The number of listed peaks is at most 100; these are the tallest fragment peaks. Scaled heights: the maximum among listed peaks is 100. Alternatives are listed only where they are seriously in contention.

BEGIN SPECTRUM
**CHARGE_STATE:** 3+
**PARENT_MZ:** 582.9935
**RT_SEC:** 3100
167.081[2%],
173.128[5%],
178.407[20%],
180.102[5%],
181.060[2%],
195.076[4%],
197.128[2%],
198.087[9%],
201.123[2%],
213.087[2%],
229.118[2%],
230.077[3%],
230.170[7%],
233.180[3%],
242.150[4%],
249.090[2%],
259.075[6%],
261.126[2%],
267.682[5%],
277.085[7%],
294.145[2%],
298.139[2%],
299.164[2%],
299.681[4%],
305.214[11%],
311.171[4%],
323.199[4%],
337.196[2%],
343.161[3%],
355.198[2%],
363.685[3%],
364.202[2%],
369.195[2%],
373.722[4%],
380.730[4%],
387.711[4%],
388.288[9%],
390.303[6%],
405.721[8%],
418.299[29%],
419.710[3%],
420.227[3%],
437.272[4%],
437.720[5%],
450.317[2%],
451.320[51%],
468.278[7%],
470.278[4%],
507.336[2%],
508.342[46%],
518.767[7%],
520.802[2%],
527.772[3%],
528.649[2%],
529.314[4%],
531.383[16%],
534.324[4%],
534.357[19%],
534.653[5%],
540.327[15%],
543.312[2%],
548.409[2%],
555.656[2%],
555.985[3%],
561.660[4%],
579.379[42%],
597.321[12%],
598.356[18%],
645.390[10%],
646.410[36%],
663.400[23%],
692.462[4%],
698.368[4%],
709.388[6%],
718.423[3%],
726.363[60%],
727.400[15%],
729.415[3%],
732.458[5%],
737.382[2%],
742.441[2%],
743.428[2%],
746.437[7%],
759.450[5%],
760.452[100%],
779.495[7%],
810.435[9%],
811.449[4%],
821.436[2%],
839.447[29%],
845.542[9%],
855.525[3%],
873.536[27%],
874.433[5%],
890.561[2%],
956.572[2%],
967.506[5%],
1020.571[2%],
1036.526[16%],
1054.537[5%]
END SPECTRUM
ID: (+304.21)-ILDNLM(+15.99)EM(+15.99)K(+304.21) (prob. 0.99)
Modifications: a TMTpro tag on the N-terminus, oxidation on M6, oxidation on M8 and a TMTpro tag on K9
Calculated mass: 1745.9553 Da
Mass error: +1.9 ppm
Explained intensity: 47%
Backbone bonds with an ion: 8 of 8
Taxon: Homo sapiens
Neutral mass: 1745.959 Da
Annotated peaks: y2-CH4SO²⁺ (267.682); y2²⁺ (299.681); intact tag (305.214); internal-LDN (343.161); y3-H2O²⁺ (355.198); y3²⁺ (364.202); a1 (390.303); y4-CH4SO²⁺ (405.721); b1 (418.299); y4²⁺ (437.720); y1 (451.320); b2 (531.383); y2-CH4SO (534.357); precursor-CH4SO³⁺ (561.660); y2 (598.356); b3 (646.410); y3-CH4SO (663.400); y3-H2O (709.388); y3 (727.400); a4 (732.458); b4-H2O (742.441); b4-NH3 (743.428); b4 (760.452); y4-CH4SO (810.435); a5 (845.542); b5-H2O (855.525); b5 (873.536); y4 (874.433); b6-CH4SO (956.572); b6 (1020.571)

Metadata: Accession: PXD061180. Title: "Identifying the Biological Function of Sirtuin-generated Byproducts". Biological source: Homo sapiens. Sample conditions: strain: HCT116; material: cell lysate; extract: soluble fraction after 48-58 °C heat gradient; multiplexed treatments: water control, O-acetyl-ADP-ribose, ADP-ribose, nicotinamide, NAD, AMP (1 mM each). Proteins were subjected to digestion with trypsin. The spectra come from Orbitrap Fusion Lumos, and fragmentation was by HCD.